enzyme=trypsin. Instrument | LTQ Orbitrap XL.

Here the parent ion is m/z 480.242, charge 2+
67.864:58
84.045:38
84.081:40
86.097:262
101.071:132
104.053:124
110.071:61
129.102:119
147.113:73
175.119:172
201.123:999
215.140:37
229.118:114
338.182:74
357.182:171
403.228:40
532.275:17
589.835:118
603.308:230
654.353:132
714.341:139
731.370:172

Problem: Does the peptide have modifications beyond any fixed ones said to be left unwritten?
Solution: No, none to report.

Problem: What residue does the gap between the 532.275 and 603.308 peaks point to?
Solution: The gap is 71.033, which matches alanine (A), residue mass 71.037.

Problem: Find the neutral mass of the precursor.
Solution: 958.469 Da, calculated as (m/z − 1.00728) × 2.

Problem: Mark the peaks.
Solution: y1+ (147.113), y4+ (403.228), y5+ (532.275), y6+ (603.308), y7+ (731.370), b2+ (229.118), b3+ (357.182), y1-H2O+ (129.102), y7-NH3+ (714.341), a2+ (201.123), immonium E-H2O (84.045), immonium K-NH3 (84.081), immonium L/I (86.097), immonium Q (101.071)

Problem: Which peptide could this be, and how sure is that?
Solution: DIQAENAAK (99%)

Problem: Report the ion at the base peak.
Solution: Peak m/z 201.123 -> a2+: the first 2 residues (DI), charge 1+, minus CO.

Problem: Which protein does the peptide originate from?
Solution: C4-dicarboxylate ABC transporter (PP_3954, Q88FX3), residues 287 to 295.

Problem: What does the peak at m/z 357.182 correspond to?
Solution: At m/z 357.182: b3+, corresponding to the first 3 residues (DIQ), charge 1+.